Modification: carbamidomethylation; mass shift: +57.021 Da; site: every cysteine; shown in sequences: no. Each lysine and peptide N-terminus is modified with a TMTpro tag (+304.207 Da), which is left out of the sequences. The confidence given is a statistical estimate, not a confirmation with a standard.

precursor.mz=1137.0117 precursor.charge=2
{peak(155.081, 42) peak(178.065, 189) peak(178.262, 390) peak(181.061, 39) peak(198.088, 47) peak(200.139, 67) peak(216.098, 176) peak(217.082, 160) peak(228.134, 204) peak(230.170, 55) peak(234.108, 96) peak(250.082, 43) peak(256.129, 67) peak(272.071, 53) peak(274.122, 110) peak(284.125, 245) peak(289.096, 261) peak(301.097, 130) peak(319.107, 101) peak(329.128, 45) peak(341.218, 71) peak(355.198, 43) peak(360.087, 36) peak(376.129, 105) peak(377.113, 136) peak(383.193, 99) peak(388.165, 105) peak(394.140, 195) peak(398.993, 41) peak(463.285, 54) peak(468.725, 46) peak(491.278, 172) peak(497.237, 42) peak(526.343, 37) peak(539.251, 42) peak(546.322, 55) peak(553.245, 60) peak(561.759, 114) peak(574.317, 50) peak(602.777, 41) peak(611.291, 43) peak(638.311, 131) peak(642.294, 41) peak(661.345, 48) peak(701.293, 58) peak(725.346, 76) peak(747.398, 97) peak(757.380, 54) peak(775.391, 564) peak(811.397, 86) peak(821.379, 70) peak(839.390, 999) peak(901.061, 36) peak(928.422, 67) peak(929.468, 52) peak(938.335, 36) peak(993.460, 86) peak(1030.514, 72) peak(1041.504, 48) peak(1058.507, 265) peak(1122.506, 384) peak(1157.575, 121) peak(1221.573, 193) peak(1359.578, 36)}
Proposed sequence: GEM(+15.99)SNPGEVCSALNLCQS - very strong
Mods: oxidation on M3
Formula: C84[13C]7H150N24[15N]2O35S3
Mass error: -0.3 ppm
Explained intensity: 64%
Bonds covered: 9 of 17
Protein match: Prosaposin (Psap, Q61207)
Residues: 123-140
Organism: Mus musculus
Peptide ends: one end was not made by the enzyme
Residues the ladder does not order: G1-E2, P6-G7, C10-L15, Q17-S18
Fragment ions:
{peak(155.081, 42)[?] peak(178.065, 189)[?] peak(178.262, 390)[?] peak(181.061, 39)[?] peak(198.088, 47)[?] peak(200.139, 67)[?] peak(216.098, 176)[y2-H2O] peak(217.082, 160)[y2-NH3] peak(228.134, 204)[?] peak(230.170, 55)[?] peak(234.108, 96)[y2] peak(250.082, 43)[?] peak(256.129, 67)[?] peak(272.071, 53)[?] peak(274.122, 110)[?] peak(284.125, 245)[PGE internal] peak(289.096, 261)[?] peak(301.097, 130)[CSA-H2O internal] peak(319.107, 101)[CSA internal] peak(329.128, 45)[?] peak(341.218, 71)[LNL internal] peak(355.198, 43)[?] peak(360.087, 36)[?] peak(376.129, 105)[y3-H2O] peak(377.113, 136)[y3-NH3] peak(383.193, 99)[PGEV internal] peak(388.165, 105)[NLC internal] peak(394.140, 195)[y3] peak(398.993, 41)[?] peak(463.285, 54)[a2] peak(468.725, 46)[?] peak(491.278, 172)[b2] peak(497.237, 42)[?] peak(526.343, 37)[?] peak(539.251, 42)[?] peak(546.322, 55)[?] peak(553.245, 60)[?] peak(561.759, 114)[?] peak(574.317, 50)[b3-CH4SO] peak(602.777, 41)[?] peak(611.291, 43)[?] peak(638.311, 131)[b3] peak(642.294, 41)[?] peak(661.345, 48)[b4-CH4SO] peak(701.293, 58)[?] peak(725.346, 76)[b4] peak(747.398, 97)[?] peak(757.380, 54)[?] peak(775.391, 564)[b5-CH4SO] peak(811.397, 86)[a5] peak(821.379, 70)[b5-H2O] peak(839.390, 999)[b5] peak(901.061, 36)[?] peak(928.422, 67)[?] peak(929.468, 52)[b7-CH4SO] peak(938.335, 36)[?] peak(993.460, 86)[b7] peak(1030.514, 72)[?] peak(1041.504, 48)[?] peak(1058.507, 265)[b8-CH4SO] peak(1122.506, 384)[b8] peak(1157.575, 121)[b9-CH4SO] peak(1221.573, 193)[b9] peak(1359.578, 36)[?]}

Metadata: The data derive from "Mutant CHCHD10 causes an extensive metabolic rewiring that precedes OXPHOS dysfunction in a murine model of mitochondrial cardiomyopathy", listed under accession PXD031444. The sample material stems from Mus musculus. Digestion protease: trypsin. Instrument: Orbitrap Fusion Lumos (fragmentation by HCD).